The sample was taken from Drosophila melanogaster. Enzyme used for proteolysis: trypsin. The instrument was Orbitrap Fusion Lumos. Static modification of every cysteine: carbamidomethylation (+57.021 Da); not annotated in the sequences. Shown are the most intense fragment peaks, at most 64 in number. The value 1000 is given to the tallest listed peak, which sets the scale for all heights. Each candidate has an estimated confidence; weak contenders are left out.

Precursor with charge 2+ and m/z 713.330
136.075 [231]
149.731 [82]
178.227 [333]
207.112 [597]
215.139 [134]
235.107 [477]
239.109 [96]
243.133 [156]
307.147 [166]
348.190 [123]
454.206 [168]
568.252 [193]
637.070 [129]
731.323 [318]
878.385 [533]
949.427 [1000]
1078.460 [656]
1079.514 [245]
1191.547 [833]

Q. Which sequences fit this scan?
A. AYLEAFYNFCK (0.99)

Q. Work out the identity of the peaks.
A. 136.08 -> immonium Y; 207.11 -> a2; 215.14 -> internal LE-CO; 235.11 -> b2; 243.13 -> internal LE; 307.15 -> y2; 348.19 -> b3; 454.21 -> y3; 568.25 -> y4; 731.32 -> y5; 878.39 -> y6; 949.43 -> y7; 1078.46 -> y8; 1191.55 -> y9